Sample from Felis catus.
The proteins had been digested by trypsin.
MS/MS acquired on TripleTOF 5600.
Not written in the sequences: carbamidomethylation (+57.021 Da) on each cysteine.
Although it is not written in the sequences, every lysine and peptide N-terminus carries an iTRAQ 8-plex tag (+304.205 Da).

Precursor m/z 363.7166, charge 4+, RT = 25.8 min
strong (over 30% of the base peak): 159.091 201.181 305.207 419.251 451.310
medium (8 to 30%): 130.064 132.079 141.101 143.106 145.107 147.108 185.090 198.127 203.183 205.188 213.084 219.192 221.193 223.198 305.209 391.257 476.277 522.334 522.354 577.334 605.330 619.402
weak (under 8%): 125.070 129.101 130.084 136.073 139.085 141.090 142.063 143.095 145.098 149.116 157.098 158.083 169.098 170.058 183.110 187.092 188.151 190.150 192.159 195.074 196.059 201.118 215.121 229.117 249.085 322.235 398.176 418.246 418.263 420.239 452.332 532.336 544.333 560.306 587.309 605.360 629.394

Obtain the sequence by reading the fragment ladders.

The precursor has m/z 363.7166 and charge 4+, which gives a neutral mass of 1450.837 Da.

y ladder, read from the C-terminal end, beginning with water plus a proton (19.018):
y1 451.310: +432.292 = K(+304.21)
y2 522.354: +71.044 = A
y3 619.402: +97.048 = P
Subtract the last y ion from the whole peptide (MH+): 832.44 = a gap (residues unknown)

b series read N-terminus first; origin at a proton (1.007):
b1 419.251: +418.244 = N with the terminal +304.21
b2 605.330: +186.079 = W

b 605.330 plus y 619.402 differs from the neutral mass plus two protons by 228.12 = perhaps D + L/I, or E + V (order unknown)

That gives NW<228.12>PAK; these steps do not settle the rest.

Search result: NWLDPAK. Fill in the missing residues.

The gap of 228.12 is LD, calculated 228.111.
Peptide mass: 1450.839 Da (calculated).

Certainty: confident
Annotated peaks: 451.31 is y1; 522.35 is y2; 619.40 is y3; 419.25 is b1; 605.33 is b2; 391.26 is a1; 577.33 is a2; 159.09 is immonium W; 305.21 is whole tag